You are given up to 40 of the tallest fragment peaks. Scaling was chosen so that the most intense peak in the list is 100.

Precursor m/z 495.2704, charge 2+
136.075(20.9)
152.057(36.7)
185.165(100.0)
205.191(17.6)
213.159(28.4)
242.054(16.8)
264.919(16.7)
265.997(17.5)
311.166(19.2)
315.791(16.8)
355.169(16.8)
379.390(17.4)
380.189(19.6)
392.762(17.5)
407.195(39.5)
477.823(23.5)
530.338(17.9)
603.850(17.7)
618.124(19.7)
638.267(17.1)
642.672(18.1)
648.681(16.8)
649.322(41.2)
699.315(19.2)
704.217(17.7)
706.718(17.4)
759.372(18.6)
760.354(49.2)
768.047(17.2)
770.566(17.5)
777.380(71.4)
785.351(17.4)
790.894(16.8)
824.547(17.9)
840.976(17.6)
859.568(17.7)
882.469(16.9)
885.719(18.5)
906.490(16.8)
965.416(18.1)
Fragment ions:
185.165 a2
213.159 b2
380.189 y6-H2O^2
407.195 y3
649.322 y5
759.372 y6-H2O
760.354 y6-NH3
777.380 y6
Ranking:
1) VLQLEMEK | 90%
Modified residues: none; Elemental formula: C43H76N10O14S; Calculated mass: 988.5263 Da; Precursor error: -0.1 ppm; Cleavages seen: 3 of 7; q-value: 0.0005; Source protein: Clp R domain-containing protein (CHLRE_02g090850v5, A0A2K3E193); Stretches of unproven order: V1-L2, L4-E5, M6-K8

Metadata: The sample analysed here came from Chlamydomonas reinhardtii. Experimental condition: material: soluble secretome of mating gametes; extract: SDS-PAGE gel slice, tryptic digest. Digestion of the proteins employed trypsin. Spectrometer: Orbitrap Fusion.